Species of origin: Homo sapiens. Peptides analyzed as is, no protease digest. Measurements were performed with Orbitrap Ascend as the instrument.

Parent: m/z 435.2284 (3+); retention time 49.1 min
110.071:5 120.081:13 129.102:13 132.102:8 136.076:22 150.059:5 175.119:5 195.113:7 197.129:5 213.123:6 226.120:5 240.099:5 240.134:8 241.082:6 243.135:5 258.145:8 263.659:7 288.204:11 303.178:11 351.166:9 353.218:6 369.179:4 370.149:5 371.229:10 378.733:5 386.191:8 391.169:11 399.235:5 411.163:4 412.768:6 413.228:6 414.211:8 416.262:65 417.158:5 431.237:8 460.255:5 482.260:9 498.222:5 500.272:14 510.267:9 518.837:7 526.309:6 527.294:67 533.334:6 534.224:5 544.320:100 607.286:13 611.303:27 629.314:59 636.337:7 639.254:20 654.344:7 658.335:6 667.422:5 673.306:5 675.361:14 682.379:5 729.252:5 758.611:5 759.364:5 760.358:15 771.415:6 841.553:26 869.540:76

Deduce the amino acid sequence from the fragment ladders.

The 3+ precursor ion, m/z 435.2284, has neutral mass 1302.663 Da.

y series read C-terminus first; origin at water plus a proton (19.018):
y1 132.102: +113.084 = L/I
y2 288.204: +156.102 = R
y3 416.262: +128.058 = Q
y4 544.320: +128.058 = Q
y5 675.361: +131.041 = M
From the final y ion to the whole peptide (MH+): 628.31 = a gap that this step does not resolve

b ions: N-terminus first, starting mass one proton (1.007):
b2 258.145: +257.138 = a gap consistent with E + K, or R + T
b3 371.229: +113.084 = L/I
b4 500.272: +129.043 = E
b5 629.314: +129.042 = E
b6 760.358: +131.044 = M

Reading, N- to C-terminus: (257.138 Da)LEEMQQRL (unresolved stretches are given as masses). I and L are not distinguished.

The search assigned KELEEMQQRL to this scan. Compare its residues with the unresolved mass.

257.138: KE, 257.138 by calculation
The whole peptide comes to 1302.660 Da, against 1302.663 measured.

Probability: 99%
Peak assignments:
y1 132.102
b2-H2O 240.134
internal EL 243.135
b2 258.145
y2 288.204
b3-H2O 353.218
b3 371.229
y3-NH3 399.235
internal QQR 413.228
y3 416.262
b4-H2O 482.260
b4 500.272
y4-H2O 526.309
y4-NH3 527.294
y4 544.320
b5-H2O 611.303
b5 629.314
y5-NH3 658.335
y5 675.361
b6 760.358